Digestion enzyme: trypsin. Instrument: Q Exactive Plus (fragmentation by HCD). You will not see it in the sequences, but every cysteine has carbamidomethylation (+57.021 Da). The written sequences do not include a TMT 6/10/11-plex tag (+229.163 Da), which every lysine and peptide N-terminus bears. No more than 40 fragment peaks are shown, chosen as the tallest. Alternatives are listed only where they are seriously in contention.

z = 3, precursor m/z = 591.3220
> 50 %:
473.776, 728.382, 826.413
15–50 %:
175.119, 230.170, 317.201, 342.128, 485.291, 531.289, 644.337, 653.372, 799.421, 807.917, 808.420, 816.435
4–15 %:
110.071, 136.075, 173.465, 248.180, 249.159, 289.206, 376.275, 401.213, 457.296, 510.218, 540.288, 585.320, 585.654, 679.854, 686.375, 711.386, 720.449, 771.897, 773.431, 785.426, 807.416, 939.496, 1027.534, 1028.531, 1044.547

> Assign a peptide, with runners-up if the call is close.
SPAPEDIYLRPER
Probability correct: 99%
Also possible: none found

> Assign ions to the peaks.
175.119  y1+
401.213  y3+
473.776  y7++
531.289  y8++
644.337  y10++
679.854  y11++
728.382  y12++
317.201  b1+
485.291  b3+
711.386  b5+
826.413  b6+
939.496  b7+
686.375  b10++
799.421  b12++
540.288  y4-NH3+
653.372  y5-NH3+
816.435  y6-NH3+
1044.547  y8-NH3+
289.206  a1+
457.296  a3+
585.320  precursor-H2O+++
342.128  int. PED
510.218  int. PAPED
136.075  imm(Y)
230.170  tag ion
585.654  precursor-H2O+++ M+1

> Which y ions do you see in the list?
y1, y3, y7, y8, y10, y11 and y12.

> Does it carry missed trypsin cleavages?
There are none.